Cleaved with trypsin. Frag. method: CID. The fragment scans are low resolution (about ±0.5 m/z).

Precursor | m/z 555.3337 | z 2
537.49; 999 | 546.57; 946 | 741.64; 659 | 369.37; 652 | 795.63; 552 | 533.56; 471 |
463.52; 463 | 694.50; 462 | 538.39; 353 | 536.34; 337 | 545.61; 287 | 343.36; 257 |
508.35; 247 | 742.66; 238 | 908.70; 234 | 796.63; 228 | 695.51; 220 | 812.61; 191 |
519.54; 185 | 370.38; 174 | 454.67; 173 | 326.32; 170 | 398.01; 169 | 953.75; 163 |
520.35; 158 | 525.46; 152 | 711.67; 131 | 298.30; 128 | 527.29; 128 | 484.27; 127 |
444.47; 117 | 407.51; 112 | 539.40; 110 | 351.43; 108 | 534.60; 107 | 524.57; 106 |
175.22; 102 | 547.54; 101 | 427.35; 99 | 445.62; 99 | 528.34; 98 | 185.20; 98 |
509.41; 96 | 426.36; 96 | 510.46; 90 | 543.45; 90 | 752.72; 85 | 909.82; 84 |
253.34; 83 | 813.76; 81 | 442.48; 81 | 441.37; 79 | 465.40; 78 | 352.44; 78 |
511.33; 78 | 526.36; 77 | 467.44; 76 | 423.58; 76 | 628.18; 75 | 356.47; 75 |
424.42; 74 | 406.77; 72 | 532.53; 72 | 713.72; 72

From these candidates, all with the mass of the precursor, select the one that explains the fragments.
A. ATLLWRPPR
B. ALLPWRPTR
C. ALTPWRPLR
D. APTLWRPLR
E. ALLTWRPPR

Candidate E: ALLTWRPPR. Ion types: b and y; matched: 7 for A, 8 for B, 4 for C, 2 for D and 12 for E.

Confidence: very high
Peak annotations: 175.22 = y1+, 185.20 = b2+, 298.30 = b3+, 351.43 = y3-H2O+, 356.47 = y5++, 369.37 = y3+, 370.38 = y3+ isotope, 406.77 = y6++, 463.52 = y7++, 525.46 = y4+, 546.57 = prec-H2O++, 711.67 = y5+, 741.64 = b6+, 742.66 = b6+ isotope, 812.61 = y6+, 813.76 = y6+ isotope